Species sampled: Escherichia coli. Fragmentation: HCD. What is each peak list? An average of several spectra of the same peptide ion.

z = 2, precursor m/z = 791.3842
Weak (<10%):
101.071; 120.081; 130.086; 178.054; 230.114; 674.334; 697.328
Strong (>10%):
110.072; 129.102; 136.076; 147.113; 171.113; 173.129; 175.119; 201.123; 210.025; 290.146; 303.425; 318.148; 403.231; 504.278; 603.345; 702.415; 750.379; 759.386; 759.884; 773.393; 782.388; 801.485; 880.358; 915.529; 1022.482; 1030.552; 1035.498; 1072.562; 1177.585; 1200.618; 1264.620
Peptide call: LGM[+15.9949]SM[+15.9949]DNVVVTLDR (confidence 99%)
Mods: oxidation on M3 and oxidation on M5 | Calculated mass: 1580.7538 Da | Intensity explained: 70% | Cleavages seen: 12 of 13 | Protein match: Beta-ketoacyl-[acyl-carrier-protein] synthase III (fabH, P0A6R0) | Position in protein: 258-271 | Taxon: Escherichia coli | Order taken from the database: L1-G2
Peaks accounted for: 504.278 = y4; 702.415 = y6; 603.345 = y5; 175.119 = y1; 173.129 = VT-CO internal; 1030.552 = y9; 759.884 = prec-CH4SO^2 M+1; 759.386 = prec-CH4SO^2; 1264.620 = y11; 403.231 = y3; 915.529 = y8; 290.146 = y2; 801.485 = y7; 1200.618 = y11-CH4SO; 318.148 = b3; 171.113 = b2; 201.123 = VT internal; 1177.585 = y10; 880.358 = b8; 697.328 = y12-H2O^2